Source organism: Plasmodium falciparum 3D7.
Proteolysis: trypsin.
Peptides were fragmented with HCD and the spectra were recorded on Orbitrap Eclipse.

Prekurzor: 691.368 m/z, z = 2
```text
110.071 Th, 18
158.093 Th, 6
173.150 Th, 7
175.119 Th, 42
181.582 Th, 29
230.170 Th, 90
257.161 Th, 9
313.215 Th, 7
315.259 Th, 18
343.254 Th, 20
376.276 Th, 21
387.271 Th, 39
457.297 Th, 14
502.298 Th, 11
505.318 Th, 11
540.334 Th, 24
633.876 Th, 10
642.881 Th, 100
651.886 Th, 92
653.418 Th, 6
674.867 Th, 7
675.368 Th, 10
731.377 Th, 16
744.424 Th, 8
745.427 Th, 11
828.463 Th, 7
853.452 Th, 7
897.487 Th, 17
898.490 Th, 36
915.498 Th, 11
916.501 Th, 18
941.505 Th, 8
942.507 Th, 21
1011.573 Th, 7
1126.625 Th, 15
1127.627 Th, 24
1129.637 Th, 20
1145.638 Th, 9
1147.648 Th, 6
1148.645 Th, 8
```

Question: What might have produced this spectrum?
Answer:
  (+229.16)-INT(+79.97)IEDIVR | 99%

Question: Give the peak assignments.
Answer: 158.09 y1-NH3, 175.12 y1, 230.17 cleaved tag, 257.16 y2-NH3, 315.26 a1, 343.25 b1, 387.27 y3, 457.30 b2, 502.30 y4, 540.33 b3-H3PO4, 653.42 b4-H3PO4, 744.42 y6, 897.49 b6-H3PO4, 941.51 y8-H3PO4

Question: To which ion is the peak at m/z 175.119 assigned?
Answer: m/z 175.119 is identified as y1, representing the last residue (R), charge 1+.

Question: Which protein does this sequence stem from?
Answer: NAD(+) kinase (PF3D7_0913300, Q8I319), residues 345 to 353.

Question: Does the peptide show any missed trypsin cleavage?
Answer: Count: 0.